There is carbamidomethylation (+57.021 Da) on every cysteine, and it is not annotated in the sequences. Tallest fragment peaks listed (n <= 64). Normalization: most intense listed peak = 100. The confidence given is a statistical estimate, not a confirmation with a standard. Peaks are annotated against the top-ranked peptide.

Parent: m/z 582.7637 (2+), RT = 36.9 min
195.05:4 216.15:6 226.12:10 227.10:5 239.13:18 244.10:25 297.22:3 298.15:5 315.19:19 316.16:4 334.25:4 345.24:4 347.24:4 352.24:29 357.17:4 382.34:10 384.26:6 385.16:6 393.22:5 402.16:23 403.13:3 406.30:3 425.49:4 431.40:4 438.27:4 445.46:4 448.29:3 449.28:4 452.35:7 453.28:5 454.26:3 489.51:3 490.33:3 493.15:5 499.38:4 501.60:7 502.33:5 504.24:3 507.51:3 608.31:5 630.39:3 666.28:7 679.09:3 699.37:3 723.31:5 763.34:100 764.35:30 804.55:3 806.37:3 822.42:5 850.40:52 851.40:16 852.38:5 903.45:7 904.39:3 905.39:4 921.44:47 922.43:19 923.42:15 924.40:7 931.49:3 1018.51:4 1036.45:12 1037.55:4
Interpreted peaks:
347.24	y(3) +SLK
666.28	y(6) +GM[+15.9949]D
763.34	y(7) +P
382.34	y(7)^2
850.40	y(8) +S
921.44	y(9) +A
244.10	b(2) +NE
315.19	b(3) +A
402.16	b(4) +S
905.39	b(9)
1018.51	b(10) +L
903.45	y(9)-H2O
226.12	b(2)-H2O
297.22	b(3)-H2O
298.15	b(3)-NH3
385.16	b(4)-NH3
216.15	a(2)
403.13	b(4) iso1
764.35	y(7) iso1
851.40	y(8) iso1
922.43	y(9) iso1
Peptide call: NEASPGM[+15.9949]DSLK
Est. probability: 0.99
Other possibilities: nothing close
Modified residues: oxidation on M7 | Chemical formula: C46H77N13O20S | Monoisotopic mass: 1163.5129 Da | Share of listed intensity explained: 63% | Taxon: Bdellovibrio bacteriovorus | Order taken from the database: N1-E2, G6-D8

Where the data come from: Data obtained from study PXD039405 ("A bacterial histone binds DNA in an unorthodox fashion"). Experimental condition: organism: Bdellovibrio bacteriovorus; material: cells; extract: sucrose gradient top fraction (soluble cytosolic proteins); method: LTQ Orbitrap Velos, CID, 120 min stepped gradient. Digestion was done with trypsin. Fragmented by CID. Fragment tolerance: 0.5 m/z.